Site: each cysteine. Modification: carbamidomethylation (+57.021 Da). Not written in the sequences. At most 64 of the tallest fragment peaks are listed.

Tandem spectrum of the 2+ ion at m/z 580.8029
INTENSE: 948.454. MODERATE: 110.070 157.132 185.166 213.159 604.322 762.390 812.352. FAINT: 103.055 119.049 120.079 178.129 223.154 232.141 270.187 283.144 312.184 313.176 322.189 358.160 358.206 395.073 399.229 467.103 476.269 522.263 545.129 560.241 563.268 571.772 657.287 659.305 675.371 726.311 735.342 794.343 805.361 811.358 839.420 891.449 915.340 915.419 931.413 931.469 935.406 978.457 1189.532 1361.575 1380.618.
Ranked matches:
1. VLGESAGAMLGR, probable, 90%
Elemental formula: C48H85N15O16S
Precursor mass error: -9.2 ppm
Share of listed intensity explained: 49%
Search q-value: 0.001
Taxon: Cicer arietinum
Neutral mass: 1159.591 Da
Order not shown by the fragments: V1-L2, G7-A8, M9-L10, G11-R12
What each peak is: 232.141 y2 +GR; 476.269 y4 +ML; 604.322 y6 +GA; 675.371 y7 +A; 762.390 y8 +S; 891.449 y9 +E; 948.454 y10 +G; 213.159 b2 +VL; 270.187 b3 +G; 399.229 b4 +E; 931.413 y10-NH3; 522.263 y11-H2O 2+; 185.166 a2

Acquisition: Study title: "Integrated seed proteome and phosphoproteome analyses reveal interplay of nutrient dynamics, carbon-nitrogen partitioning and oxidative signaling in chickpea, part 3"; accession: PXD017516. The sample comes from Cicer arietinum. Experimental condition: material: seed; extract: TiO2 phosphopeptide enrichment. Proteins were subjected to digestion with trypsin. Mass spectrometer: TripleTOF 6600.